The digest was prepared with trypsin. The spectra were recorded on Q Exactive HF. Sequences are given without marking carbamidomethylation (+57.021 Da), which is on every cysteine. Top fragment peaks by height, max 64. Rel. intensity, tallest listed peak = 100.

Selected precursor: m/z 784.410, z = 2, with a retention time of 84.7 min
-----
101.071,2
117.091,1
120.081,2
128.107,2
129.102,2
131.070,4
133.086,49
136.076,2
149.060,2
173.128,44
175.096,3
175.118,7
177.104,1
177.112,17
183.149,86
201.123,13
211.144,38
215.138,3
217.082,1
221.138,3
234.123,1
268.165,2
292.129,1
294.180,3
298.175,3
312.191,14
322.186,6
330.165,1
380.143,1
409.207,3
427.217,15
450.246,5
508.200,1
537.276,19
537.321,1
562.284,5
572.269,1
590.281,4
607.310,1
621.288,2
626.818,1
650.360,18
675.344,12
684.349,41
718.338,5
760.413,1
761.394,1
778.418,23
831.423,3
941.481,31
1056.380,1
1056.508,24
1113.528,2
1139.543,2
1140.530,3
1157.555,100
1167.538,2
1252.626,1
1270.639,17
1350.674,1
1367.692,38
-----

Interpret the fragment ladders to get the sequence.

The precursor is at m/z 784.410, its charge is 2+, and its neutral mass is 1566.805 Da.

y-ion ladder, read starting at the C-terminus, from H2O plus a proton (19.018):
y1 175.118: +156.100 = R
y2 322.186: +147.068 = F
y3 450.246: +128.060 = Q
y4 537.276: +87.030 = S
y5 650.360: +113.084 = L/I
y6 778.418: +128.058 = Q
y7 941.481: +163.063 = Y
y8 1056.508: +115.027 = D
y9 1157.555: +101.047 = T
y10 1270.639: +113.084 = L/I
y11 1367.692: +97.053 = P
The last y ion falls 200.12 short of MH+, which corresponds to possibly L/I + S, or T + V

b ions read from the N-terminal end; the starting point is a proton (1.007):
b2 201.123: +200.116 = possibly L/I + S, or T + V
b3 298.175: +97.052 = P

What the steps support is (200.116 Da)PLTDYQLSQFR; they leave the rest open. Leu and Ile weigh the same, so both are written L.

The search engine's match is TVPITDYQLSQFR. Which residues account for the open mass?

TV accounts for the 200.116 gap (calc. 200.116).
Total: 1566.804 Da calculated, 1566.805 Da from the precursor.

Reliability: confident
What each peak is: y9 = 1157.56, internal PI-28 = 183.15, a2 = 173.13, y11^2+ = 684.35, internal PI = 211.14, y11 = 1367.69, y7 = 941.48, y8 = 1056.51, y6 = 778.42, y4 = 537.28, y5 = 650.36, y10 = 1270.64, internal PITD = 427.22, internal PIT = 312.19, b2 = 201.12, y11-18^2+ = 675.34, y1 = 175.12, y2 = 322.19, internal PITDYQ = 718.34, y3 = 450.25, internal PITDY = 590.28, y9-17 = 1140.53, b3 = 298.18, internal PIT-18 = 294.18, internal IT = 215.14, y9-18 = 1139.54, immonium Y = 136.08, immonium Q = 101.07, immonium F = 120.08, internal ITD = 330.17, y10-18^2+ = 626.82, y6-17 = 761.39, internal TDYQ = 508.20, y11-17 = 1350.67, internal YQ = 292.13, internal TDY = 380.14, y10-18 = 1252.63, internal TD = 217.08, y6-18 = 760.41